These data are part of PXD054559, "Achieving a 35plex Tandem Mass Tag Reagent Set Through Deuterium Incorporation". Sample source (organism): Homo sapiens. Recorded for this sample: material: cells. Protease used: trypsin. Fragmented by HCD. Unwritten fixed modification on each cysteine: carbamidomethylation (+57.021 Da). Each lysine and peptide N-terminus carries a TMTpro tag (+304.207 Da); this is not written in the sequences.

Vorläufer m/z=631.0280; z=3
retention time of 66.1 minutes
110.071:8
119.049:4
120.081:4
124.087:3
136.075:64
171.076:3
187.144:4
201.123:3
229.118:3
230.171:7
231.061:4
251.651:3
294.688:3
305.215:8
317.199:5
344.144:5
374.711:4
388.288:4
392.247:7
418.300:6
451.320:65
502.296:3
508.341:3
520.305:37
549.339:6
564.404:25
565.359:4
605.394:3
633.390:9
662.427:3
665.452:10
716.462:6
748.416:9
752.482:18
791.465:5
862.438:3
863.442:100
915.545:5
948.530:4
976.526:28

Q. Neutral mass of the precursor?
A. 1890.062 Da, from (m/z − 1.00728) × 3.

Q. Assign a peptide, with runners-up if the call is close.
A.
1) SQIDDLYSTIK, secure

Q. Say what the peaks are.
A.
ion	m/z
b5	863.442
y1	451.320
Y immonium	136.075
b2	520.305
b6	976.526
y2	564.404
y4	752.482
y3	665.452
b4	748.416
b3	633.390
whole tag	305.215
b1	392.247
internal IDD	344.144
y5	915.545
internal DD	231.061
a6	948.530
internal ID	229.118
internal ID-CO	201.123
b2-H2O	502.296
a3	605.394

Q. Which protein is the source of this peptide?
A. Long-chain-fatty-acid--CoA ligase 1 (ACSL1, P33121), residues 687 to 697.